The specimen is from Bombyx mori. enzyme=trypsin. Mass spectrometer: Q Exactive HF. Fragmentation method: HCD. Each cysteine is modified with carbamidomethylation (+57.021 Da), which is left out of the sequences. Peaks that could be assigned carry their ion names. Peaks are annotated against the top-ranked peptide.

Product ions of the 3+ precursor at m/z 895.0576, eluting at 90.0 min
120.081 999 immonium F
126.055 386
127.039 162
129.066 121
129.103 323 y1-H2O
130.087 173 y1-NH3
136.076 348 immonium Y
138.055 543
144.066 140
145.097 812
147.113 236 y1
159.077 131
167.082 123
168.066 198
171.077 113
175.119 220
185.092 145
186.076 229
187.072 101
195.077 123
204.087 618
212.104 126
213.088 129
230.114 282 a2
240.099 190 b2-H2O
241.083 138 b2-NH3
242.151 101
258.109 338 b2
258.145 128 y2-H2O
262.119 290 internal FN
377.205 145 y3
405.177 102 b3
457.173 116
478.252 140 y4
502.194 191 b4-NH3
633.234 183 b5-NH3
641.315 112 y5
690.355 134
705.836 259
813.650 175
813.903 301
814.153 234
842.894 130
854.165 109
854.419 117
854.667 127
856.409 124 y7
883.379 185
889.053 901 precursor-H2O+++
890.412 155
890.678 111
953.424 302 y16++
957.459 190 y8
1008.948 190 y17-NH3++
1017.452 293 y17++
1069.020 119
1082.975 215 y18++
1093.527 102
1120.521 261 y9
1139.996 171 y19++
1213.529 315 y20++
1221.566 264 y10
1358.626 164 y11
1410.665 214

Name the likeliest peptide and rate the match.
QEFNMQDTTTEHTYTSQYTTEK, 99%